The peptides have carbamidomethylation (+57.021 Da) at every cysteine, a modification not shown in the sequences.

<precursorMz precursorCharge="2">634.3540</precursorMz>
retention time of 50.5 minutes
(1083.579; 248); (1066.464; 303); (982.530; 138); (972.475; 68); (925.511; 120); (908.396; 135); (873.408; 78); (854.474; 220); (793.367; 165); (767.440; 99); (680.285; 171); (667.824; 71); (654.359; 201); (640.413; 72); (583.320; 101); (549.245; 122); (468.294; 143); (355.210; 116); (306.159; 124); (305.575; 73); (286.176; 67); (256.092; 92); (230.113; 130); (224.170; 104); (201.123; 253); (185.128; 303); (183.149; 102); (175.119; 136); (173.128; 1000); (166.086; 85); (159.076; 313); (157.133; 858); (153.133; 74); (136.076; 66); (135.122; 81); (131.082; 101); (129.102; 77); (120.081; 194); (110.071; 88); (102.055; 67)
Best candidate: AITGASLADIMAK[+6.0201]
Probability: 99%
Formula: C48[13C]6H96N14O18S
Mass error: -1.1 ppm
Bond coverage: 11 of 12
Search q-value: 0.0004
Source protein: Large ribosomal subunit protein eL24 (Rpl24, Q8BP67)
Protein positions: 81-93
Protein's organism: Mus musculus
Measured neutral mass: 1266.693 Da
Annotated peaks:
131.082,internal-TG-CO
135.122,y1-H2O
153.133,y1
157.133,a2
159.076,internal-TG
173.128,internal-SL-CO
185.128,b2
201.123,internal-SL
224.170,y2
230.113,internal-TGA
286.176,b3
355.210,y3
468.294,y4
583.320,y5
654.359,y6
767.440,y7
854.474,y8
925.511,y9
982.530,y10
1083.579,y11

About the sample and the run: The sample under study is from Mus musculus. Sample conditions: treatment: pulsed SILAC heavy lysine diet. Proteolysis was carried out with trypsin. The fragmentation method was HCD.